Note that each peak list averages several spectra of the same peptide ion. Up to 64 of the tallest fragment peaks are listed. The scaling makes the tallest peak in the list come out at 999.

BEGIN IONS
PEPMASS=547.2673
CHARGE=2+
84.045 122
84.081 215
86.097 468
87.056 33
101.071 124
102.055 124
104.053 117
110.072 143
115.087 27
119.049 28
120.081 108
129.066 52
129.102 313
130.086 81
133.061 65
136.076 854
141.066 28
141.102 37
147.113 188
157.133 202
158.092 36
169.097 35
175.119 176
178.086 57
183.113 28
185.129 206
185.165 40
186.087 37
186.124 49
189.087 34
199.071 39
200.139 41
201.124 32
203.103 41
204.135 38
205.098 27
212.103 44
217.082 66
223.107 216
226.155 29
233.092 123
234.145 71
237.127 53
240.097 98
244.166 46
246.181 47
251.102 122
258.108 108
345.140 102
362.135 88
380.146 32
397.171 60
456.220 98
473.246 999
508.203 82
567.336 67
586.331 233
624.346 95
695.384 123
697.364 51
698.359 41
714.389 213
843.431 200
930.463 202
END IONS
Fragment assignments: 84.045 (imm(E-H2O)) | 86.097 (imm(L/I)) | 87.056 (imm(N)) | 101.071 (imm(Q)) | 102.055 (imm(E)) | 136.076 (imm(Y)) | 158.092 (y1-NH3) | 175.119 (y1) | 189.087 (SE-CO internal) | 199.071 (SE-H2O internal) | 212.103 (PN internal) | 217.082 (SE internal) | 223.107 (a2) | 233.092 (b2-H2O) | 237.127 (y4^2+) | 240.097 (EQ-H2O internal) | 251.102 (b2) | 258.108 (EQ internal) | 345.140 (SEQ internal) | 362.135 (b3-H2O) | 380.146 (b3) | 456.220 (y4-NH3) | 473.246 (y4) | 508.203 (b4) | 586.331 (y5) | 697.364 (y6-NH3) | 698.359 (y6-NH3 isotope) | 714.389 (y6) | 843.431 (y7) | 930.463 (y8)
Potential peptides:
1) YSEQIPNSR (confidence 0.99)
Mods: none | Molecular formula: C46H72N14O17 | Monoisotopic mass: 1092.5200 Da | Protein's organism: Escherichia coli

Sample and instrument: The material is from Escherichia coli. Fragmented using HCD.